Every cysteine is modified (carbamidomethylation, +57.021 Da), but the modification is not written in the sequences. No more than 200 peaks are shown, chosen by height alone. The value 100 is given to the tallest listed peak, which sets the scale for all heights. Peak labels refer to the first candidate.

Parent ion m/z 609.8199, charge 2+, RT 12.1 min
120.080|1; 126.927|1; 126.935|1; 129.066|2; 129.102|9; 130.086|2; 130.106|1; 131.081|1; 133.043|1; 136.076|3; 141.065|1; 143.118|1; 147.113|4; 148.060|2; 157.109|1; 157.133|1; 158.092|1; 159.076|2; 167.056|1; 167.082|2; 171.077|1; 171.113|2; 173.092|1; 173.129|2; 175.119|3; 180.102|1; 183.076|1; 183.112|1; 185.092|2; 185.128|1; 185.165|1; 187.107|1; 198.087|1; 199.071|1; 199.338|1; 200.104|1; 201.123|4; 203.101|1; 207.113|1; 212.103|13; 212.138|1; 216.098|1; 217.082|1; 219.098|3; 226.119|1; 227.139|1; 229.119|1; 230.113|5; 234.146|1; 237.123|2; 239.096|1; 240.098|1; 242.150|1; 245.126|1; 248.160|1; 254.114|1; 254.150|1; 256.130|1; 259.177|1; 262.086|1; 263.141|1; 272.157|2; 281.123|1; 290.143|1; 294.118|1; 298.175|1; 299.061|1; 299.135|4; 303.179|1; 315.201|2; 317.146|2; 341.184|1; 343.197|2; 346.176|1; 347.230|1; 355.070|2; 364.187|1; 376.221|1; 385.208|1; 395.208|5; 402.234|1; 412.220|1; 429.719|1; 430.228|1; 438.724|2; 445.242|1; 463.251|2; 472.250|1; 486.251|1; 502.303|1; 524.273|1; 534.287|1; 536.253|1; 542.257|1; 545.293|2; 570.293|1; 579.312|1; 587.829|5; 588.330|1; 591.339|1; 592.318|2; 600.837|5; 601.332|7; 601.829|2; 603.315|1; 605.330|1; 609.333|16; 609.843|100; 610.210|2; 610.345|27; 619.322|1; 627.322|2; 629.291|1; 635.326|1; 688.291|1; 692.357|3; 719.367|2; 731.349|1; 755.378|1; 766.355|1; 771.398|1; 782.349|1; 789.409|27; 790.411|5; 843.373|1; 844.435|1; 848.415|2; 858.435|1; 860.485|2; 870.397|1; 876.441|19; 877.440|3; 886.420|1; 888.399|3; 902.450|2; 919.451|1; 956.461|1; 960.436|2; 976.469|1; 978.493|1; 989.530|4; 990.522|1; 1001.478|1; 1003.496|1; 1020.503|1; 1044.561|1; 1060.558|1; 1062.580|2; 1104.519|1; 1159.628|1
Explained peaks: y1 +K (147.11), y2 +T (248.16), y4 +GA (376.22), y5 +S (463.25), y6 +A (534.29), y7 +A (605.33), y8 +S (692.36), y9 +P (789.41), y9^2 (395.21), y10 +S (876.44), y10^2 (438.72), y11 +L (989.53), y12 +A (1060.56), b2 +AS (159.08), b3 +A (230.11), b4 +L (343.20), b5 +S (430.23), y1-H2O (129.10), y1-NH3 (130.09), y5-H2O (445.24), y9-H2O (771.40), y10-H2O (858.44), y10-H2O^2 (429.72), b2-H2O (141.07), b3-H2O (212.10), b5-H2O (412.22), a2 (131.08), a4 (315.20), a5 (402.23), GA internal (129.07), AL-CO internal (157.13), SP-H2O internal (167.08), AT internal (173.09), LS-CO internal (173.13), LS-H2O internal (183.11), SP internal (185.09), AL internal (185.13), ASG-H2O internal (198.09), LS internal (201.12), ASG internal (216.10), PSA internal (256.13), LSP internal (298.18), SAAS internal (317.15), LSPS internal (385.21), y1-H2O M+1 (130.11), y9 M+1 (790.41), y10 M+1 (877.44)
Call: ASALSPSAASGATK
Posterior probability: 0.99
Calculated monoisotopic mass: 1217.6252 Da
Intensity explained: 35%
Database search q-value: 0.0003
Stretches of unproven order: A1-S2, G11-A12

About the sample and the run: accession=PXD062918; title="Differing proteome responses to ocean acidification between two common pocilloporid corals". The specimen is from Stylophora pistillata. The sample: material: whole body tissue; treatment: seawater pCO2 ~940 ppm; time: 62 days; medium: seawater at 28 C; method: Q Exactive HF, label-free. Peptides were produced with trypsin as the protease. Fragmentation type: HCD.